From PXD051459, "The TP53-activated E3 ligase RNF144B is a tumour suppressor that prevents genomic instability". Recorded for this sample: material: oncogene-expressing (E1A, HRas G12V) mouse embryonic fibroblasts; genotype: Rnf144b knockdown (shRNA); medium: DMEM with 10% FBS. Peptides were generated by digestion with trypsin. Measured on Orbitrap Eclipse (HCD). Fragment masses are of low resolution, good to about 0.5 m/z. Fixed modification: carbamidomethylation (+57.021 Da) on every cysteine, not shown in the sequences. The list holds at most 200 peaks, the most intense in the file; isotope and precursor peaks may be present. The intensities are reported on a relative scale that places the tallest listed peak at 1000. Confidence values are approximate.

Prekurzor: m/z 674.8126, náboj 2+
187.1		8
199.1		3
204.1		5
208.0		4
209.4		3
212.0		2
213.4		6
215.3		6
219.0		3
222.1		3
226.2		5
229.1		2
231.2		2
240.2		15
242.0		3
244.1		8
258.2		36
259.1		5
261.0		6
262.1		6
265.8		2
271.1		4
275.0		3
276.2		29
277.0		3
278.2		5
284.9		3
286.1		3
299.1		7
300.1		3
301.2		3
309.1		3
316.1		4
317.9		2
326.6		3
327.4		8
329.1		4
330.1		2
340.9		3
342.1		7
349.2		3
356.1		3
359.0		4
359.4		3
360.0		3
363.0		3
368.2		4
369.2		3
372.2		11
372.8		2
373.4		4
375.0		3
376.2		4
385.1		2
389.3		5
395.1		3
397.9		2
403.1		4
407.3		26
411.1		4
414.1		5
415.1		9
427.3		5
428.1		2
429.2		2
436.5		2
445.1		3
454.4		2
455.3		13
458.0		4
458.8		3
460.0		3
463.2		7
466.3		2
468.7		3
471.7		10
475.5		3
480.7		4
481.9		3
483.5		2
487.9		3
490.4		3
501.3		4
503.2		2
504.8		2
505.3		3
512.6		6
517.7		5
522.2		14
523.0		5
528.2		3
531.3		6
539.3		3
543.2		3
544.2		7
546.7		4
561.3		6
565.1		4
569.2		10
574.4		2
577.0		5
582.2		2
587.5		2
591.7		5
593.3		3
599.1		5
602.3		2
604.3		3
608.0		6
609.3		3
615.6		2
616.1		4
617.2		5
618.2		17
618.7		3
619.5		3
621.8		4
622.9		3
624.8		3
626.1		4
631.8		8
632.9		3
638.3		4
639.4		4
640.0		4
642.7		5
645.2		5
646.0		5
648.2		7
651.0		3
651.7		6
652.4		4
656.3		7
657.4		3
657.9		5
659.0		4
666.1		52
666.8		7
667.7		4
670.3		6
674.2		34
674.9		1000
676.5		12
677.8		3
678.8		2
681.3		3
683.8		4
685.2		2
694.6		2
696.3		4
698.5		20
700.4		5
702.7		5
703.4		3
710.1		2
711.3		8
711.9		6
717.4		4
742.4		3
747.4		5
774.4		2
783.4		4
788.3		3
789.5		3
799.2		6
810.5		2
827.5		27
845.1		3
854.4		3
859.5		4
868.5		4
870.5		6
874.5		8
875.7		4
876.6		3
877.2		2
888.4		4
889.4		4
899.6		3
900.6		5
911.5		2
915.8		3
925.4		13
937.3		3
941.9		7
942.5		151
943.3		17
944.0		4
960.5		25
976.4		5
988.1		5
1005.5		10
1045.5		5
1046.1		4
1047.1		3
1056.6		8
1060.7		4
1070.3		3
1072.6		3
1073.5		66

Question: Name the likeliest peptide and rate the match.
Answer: RNALNEEDMEK
Posterior probability: 0.99

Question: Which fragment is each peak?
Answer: 258.2 y2-H2O; 271.1 b2; 276.2 y2; 342.1 b3; 389.3 y3-H2O; 407.3 y3; 427.3 a4; 455.3 b4; 522.2 y4; 523.0 y4 M+1; 666.1 precursor-H2O²⁺; 698.5 b6; 827.5 b7; 925.4 b8-NH3; 942.5 b8; 943.3 b8 M+1; 1073.5 b9

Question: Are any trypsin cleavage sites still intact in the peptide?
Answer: Cleavage did not occur after R1; the total is 1.